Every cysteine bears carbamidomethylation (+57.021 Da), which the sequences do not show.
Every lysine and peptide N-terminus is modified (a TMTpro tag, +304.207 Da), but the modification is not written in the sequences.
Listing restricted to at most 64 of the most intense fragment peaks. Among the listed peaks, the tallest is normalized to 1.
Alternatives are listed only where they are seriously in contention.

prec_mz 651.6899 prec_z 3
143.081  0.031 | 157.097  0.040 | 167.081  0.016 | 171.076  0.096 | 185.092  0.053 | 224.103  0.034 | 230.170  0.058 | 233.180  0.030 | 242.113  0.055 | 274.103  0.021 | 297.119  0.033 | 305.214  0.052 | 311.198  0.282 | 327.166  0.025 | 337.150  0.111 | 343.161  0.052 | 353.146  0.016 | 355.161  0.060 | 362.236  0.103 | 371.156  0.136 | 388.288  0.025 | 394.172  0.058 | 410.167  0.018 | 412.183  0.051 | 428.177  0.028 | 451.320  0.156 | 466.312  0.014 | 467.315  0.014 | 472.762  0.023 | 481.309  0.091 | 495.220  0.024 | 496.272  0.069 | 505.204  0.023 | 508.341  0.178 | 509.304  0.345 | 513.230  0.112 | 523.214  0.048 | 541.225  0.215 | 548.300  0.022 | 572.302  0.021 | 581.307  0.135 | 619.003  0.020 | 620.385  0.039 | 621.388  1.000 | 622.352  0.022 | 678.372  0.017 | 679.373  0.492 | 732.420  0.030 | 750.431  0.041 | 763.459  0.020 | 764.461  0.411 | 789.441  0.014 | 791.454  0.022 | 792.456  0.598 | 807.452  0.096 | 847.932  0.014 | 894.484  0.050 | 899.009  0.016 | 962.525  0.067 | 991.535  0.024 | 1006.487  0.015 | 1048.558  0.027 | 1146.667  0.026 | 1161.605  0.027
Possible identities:
- GFP[Oxidation]GLP[Oxidation]GPSGEP[Oxidation]GK - 90%
Mods: oxidation on P3, oxidation on P6 and oxidation on P12; Calculated monoisotopic mass: 1952.0500 Da; Intensity explained: 85%; Bonds covered: 13 of 13; Order taken from the database: none
Marked peaks: {"internal P[Oxidation]G-CO": 143.081, "internal PS-CO": 157.097, "internal PS-H2O": 167.081, "internal P[Oxidation]G": 171.076, "internal PS": 185.092, "internal GPS-H2O": 224.103, "internal GPS": 242.113, "internal SGE": 274.103, "whole tag": 305.214, "y3 2+": 311.198, "internal P[Oxidation]GPS": 355.161, "b1": 362.236, "internal PSGE": 371.156, "internal P[Oxidation]GPSG": 412.183, "y1": 451.320, "a2": 481.309, "y7 2+": 496.272, "y2": 508.341, "b2": 509.304, "internal P[Oxidation]GPSGE": 541.225, "y9-H2O 2+": 572.302, "y9 2+": 581.307, "y3": 621.388, "b3": 622.352, "b4": 679.373, "y4-H2O": 732.420, "y4": 750.431, "a5": 764.461, "y5-H2O": 789.441, "b5": 792.456, "y5": 807.452, "y6": 894.484, "b7": 962.525, "y7": 991.535, "y8": 1048.558, "y9": 1161.605}

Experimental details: The sample was sourced from Mus musculus. Mouse pancreas tissue from a KRAS G12D PanIN model was analysed to study the role of BCKDK and BCKDH complex loss in pancreatic neoplasia. Phosphopeptides were enriched and quantified with TMT 16-plex labelling. Experimental condition: material: pancreas tissue; extract: phosphopeptide enrichment (Fe-NTA). The protein sample was treated with trypsin for digestion. Instrument and fragmentation method: Orbitrap Fusion Lumos, HCD.